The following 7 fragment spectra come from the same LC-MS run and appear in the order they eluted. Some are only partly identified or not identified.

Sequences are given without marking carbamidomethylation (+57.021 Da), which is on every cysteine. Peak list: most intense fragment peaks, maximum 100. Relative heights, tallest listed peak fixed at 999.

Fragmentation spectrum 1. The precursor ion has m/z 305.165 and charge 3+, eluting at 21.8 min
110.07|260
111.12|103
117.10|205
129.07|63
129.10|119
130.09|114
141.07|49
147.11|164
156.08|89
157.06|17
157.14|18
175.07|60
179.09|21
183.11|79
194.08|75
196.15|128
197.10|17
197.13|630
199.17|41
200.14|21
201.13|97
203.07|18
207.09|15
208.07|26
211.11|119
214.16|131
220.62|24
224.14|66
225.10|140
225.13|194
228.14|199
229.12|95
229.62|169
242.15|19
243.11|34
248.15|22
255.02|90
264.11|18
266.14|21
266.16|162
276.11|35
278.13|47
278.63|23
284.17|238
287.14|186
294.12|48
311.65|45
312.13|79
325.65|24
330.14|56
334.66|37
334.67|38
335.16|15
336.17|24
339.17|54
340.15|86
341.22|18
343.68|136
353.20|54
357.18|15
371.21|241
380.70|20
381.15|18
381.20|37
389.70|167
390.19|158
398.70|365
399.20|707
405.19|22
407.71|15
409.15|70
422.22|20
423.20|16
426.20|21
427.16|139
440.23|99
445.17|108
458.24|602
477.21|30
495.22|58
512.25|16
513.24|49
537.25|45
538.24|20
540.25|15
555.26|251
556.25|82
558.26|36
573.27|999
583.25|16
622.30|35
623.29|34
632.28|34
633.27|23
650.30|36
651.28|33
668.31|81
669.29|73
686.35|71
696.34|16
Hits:
- VQLDSSHK (very high, 99%)
Peak annotations: 573.27: y5, 399.20: y7-NH3²⁺, 458.24: y4, 398.70: y7-H2O²⁺, 110.07: H immonium, 555.26: y5-H2O, 371.21: y3, 284.17: y2, 228.14: b2, 287.14: y5²⁺, 229.62: y4²⁺, 147.11: y1, 266.16: y2-H2O, 225.10: internal SH, 427.16: internal DSSH, 343.68: y6²⁺, 214.16: internal QL-CO, 211.11: b2-NH3, 129.10: y1-H2O, 130.09: y1-NH3, 440.23: y4-H2O, 201.13: internal LD-CO, 229.12: internal LD, 686.35: y6, 175.07: internal SS, 353.20: y3-H2O, 278.13: y5-H2O²⁺, 220.62: y4-H2O²⁺, 278.63: y5-NH3²⁺, 200.14: a2, 242.15: internal QL, 341.22: b3, 203.07: internal DS, 157.06: internal SS-H2O, 357.18: internal QLD, 407.71: y7²⁺, 207.09: internal SH-H2O

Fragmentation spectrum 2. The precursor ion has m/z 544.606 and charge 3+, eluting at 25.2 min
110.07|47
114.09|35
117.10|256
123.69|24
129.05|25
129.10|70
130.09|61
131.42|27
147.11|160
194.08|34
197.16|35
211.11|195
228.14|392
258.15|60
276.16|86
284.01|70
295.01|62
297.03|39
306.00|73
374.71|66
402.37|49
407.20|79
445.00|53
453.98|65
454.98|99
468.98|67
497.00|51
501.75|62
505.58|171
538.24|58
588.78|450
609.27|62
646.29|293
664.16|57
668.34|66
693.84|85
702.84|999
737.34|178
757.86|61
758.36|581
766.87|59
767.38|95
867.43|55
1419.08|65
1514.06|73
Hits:
- VQLDSSHKQAMMEK (very high, 99%)
Peak annotations: 702.84: y12²⁺, 758.36: y13-NH3²⁺, 588.78: y10²⁺, 228.14: b2, 646.29: y11²⁺, 211.11: b2-NH3, 737.34: y6, 147.11: y1, 767.38: b7, 276.16: y2, 693.84: y12-H2O²⁺, 407.20: y3, 129.10: y1-H2O, 501.75: y8²⁺, 609.27: y5, 757.86: y13-H2O²⁺, 130.09: y1-NH3, 258.15: y2-H2O, 766.87: y13²⁺, 538.24: y4, 110.07: H immonium

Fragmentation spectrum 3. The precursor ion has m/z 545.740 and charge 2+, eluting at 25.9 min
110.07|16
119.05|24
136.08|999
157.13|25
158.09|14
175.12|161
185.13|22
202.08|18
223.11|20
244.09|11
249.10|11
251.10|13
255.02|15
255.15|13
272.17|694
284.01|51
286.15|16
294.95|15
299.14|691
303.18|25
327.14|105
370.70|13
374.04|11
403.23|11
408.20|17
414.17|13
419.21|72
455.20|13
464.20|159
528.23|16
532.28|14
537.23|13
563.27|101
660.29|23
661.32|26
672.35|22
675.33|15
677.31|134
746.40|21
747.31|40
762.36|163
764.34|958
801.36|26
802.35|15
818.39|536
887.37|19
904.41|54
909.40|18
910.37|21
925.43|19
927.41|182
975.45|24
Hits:
- YYSNVCQ[Deamidated]R (very high, 99%)
Peak annotations: 136.08: Y immonium, 764.34: y6, 299.14: a2, 927.41: y7, 175.12: y1, 464.20: y3, 677.31: y5, 327.14: b2, 563.27: y4, 747.31: y6-NH3, 660.29: y5-NH3, 910.37: y7-NH3, 223.11: internal YS-CO, 202.08: internal SN, 909.40: y7-H2O, 286.15: y2-H2O, 158.09: y1-NH3, 455.20: y7-H2O²⁺, 251.10: internal YS, 414.17: b3

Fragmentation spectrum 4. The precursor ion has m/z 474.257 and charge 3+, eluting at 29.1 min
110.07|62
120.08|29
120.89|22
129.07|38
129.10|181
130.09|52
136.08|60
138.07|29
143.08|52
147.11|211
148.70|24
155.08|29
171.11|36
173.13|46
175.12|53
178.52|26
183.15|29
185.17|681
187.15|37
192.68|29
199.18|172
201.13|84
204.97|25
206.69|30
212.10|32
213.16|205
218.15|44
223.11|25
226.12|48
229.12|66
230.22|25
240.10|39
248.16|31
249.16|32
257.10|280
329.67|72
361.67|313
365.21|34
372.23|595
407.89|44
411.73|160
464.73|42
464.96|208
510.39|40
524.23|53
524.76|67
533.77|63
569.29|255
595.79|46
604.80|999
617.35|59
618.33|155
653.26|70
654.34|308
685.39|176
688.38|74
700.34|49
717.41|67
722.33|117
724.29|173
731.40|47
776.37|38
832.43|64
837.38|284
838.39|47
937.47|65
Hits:
- [Acetyl]-AVASDILNMVFAK (low, 45%)
Peak annotations: 654.34: y12²⁺, 147.11: y1, 129.10: y1-H2O, 411.73: y7²⁺, 201.13: y2-NH3, 130.09: y1-NH3, 218.15: y2, 120.08: F immonium

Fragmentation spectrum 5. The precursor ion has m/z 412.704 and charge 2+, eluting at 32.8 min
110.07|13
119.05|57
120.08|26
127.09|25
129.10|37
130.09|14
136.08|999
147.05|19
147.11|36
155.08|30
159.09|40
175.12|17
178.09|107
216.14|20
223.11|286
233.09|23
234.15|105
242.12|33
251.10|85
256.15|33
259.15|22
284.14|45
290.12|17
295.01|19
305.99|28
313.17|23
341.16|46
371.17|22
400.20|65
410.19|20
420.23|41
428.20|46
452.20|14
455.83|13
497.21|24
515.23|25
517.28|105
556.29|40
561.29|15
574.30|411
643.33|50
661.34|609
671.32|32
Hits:
- YSGPWSK (very high, 99%)
Peak annotations: 136.08: Y immonium, 661.34: y6, 574.30: y5, 223.11: a2, 234.15: y2, 517.28: y4, 251.10: b2, 643.33: y6-H2O, 341.16: internal GPW, 428.20: internal SGPW, 284.14: internal PW, 420.23: y3, 556.29: y5-H2O, 159.09: W immonium, 129.10: y1-H2O, 147.11: y1, 242.12: internal SGP, 256.15: internal PW-CO, 155.08: internal GP, 127.09: internal GP-CO, 233.09: b2-H2O, 259.15: y4²⁺, 371.17: internal PWS, 216.14: y2-H2O, 290.12: b3-H2O, 130.09: y1-NH3

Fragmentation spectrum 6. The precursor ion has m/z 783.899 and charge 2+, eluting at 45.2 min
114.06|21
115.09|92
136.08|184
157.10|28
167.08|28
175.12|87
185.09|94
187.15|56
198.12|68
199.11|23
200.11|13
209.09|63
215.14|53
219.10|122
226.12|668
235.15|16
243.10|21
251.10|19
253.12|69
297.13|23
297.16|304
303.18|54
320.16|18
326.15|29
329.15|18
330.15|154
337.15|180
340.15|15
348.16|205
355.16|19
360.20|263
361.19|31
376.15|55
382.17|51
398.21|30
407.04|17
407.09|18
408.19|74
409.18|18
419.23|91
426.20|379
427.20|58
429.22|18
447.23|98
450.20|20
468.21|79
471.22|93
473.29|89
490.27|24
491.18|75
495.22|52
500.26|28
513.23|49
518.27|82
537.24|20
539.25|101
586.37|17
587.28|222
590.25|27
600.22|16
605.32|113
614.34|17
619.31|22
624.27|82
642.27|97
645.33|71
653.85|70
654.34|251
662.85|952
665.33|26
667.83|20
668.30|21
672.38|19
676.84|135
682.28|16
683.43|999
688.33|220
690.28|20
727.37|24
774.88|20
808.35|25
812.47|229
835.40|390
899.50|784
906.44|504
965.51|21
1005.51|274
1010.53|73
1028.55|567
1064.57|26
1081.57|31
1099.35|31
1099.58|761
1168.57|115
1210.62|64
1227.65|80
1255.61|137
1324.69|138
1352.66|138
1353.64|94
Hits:
- [Acetyl]-AEPQAESEPLLGGAR (very high, 99%)
Peak annotations: 683.43: y7, 662.85: y13²⁺, 899.50: y9, 1099.58: y11, 226.12: internal PQ, 1028.55: y10, 426.20: internal EPQA, 297.16: internal PQA, 360.20: y4, 654.34: y13-NH3²⁺, 812.47: y8, 337.15: internal EPQ-H2O, 1324.69: y13, 605.32: y12-H2O²⁺, 539.25: b5, 642.27: internal PQAESE, 473.29: y5, 175.12: y1, 1227.65: y12, 468.21: b4, 1010.53: y10-H2O, 653.85: y13-H2O²⁺, 198.12: internal PQ-CO, 1210.62: y12-NH3, 303.18: y3, 513.23: internal PQAES, 1081.57: y11-H2O, 114.06: b1, 668.30: b6, 243.10: b2, 450.20: b4-H2O, 355.16: internal EPQ, 329.15: internal QAE, 586.37: y6, 340.15: b3, 200.11: internal QA

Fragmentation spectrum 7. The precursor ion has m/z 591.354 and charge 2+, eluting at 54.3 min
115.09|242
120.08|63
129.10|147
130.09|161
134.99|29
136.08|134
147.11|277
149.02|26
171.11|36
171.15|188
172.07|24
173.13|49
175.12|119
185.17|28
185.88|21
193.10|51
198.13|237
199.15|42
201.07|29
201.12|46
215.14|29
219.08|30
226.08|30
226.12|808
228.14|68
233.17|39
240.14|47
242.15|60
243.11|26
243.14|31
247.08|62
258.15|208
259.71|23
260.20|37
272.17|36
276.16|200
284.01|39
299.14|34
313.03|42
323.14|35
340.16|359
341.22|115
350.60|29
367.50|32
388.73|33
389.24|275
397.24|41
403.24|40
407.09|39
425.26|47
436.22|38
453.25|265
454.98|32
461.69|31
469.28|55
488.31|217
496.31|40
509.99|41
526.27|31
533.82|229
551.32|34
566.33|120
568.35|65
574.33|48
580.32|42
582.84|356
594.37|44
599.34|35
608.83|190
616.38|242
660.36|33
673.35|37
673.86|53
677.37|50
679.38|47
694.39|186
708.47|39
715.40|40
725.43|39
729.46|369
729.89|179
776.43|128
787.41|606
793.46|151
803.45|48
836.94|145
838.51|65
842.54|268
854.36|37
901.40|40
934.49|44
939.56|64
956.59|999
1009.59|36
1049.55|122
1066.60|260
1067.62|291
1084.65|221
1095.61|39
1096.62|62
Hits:
- PQNLLQVLQ[Deamidated]K (very high, 99%)
Peak annotations: 956.59: y8, 226.12: b2, 729.46: y6, 340.16: b3, 582.84: precursor-NH3²⁺, 1067.62: y9-NH3, 147.11: y1, 389.24: y3, 842.54: y7, 453.25: b4, 616.38: y5, 198.13: a2, 1084.65: y9, 488.31: y4, 258.15: y2-H2O, 276.16: y2, 694.39: b6, 130.09: y1-NH3, 793.46: b7, 129.10: y1-H2O, 776.43: b7-NH3, 566.33: b5, 341.22: internal NLL, 228.14: internal NL, 939.56: y8-NH3, 242.15: internal LQ, 469.28: internal QNLL, 677.37: b6-NH3, 425.26: a4, 436.22: b4-NH3, 599.34: y5-NH3, 323.14: b3-NH3, 243.14: internal LQ[Deamidated], 215.14: internal LQ[Deamidated]-CO, 243.11: internal QN

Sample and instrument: The specimen is from Homo sapiens. Cleaved with trypsin. Precursor fragmentation: HCD.